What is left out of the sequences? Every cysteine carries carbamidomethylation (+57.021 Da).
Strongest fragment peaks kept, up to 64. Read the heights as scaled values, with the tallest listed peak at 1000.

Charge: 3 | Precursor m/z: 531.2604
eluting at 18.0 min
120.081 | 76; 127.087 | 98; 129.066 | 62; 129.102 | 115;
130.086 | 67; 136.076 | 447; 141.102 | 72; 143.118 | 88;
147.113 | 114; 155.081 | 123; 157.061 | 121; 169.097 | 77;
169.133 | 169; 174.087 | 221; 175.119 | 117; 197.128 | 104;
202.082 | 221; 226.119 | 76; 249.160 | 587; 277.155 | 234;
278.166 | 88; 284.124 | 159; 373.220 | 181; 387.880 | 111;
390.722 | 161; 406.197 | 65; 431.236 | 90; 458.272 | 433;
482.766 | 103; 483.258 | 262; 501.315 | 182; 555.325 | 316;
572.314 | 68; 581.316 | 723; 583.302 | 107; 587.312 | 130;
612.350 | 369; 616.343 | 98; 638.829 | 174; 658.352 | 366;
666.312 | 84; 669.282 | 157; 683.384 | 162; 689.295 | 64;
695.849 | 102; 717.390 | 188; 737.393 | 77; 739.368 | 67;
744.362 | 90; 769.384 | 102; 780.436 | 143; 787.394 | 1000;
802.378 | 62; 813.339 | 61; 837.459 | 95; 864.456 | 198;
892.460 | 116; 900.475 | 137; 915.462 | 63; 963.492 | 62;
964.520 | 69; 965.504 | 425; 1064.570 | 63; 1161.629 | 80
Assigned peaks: Imm-F 120.081 | a2 174.087 | y1 175.119 | b2 202.082 | y3 373.220 | y8^2 483.258 | y4 501.315 | y10-H2O^2 572.314 | y10^2 581.316 | y5 616.343 | y11^2 638.829 | y12^2 695.849 | y6 717.390 | y13^2 739.368 | y7 864.456 | y8 965.504 | y9 1064.570 | y10 1161.629
Interpretation: NSNDPVTFTDKPTR
Match confidence: high
Modifications: none
Molecular formula: C67H106N20O25
Precursor mass error: -2.8 ppm
Intensity explained: 31%
Measured neutral mass: 1590.759 Da
Residues whose order the peaks leave open: P12-T13

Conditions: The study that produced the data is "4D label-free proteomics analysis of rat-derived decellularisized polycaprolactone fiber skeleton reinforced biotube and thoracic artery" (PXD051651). The sample material stems from Rattus norvegicus. Proteins were proteolysed with trypsin. Which instrument and fragmentation? Orbitrap Fusion and HCD.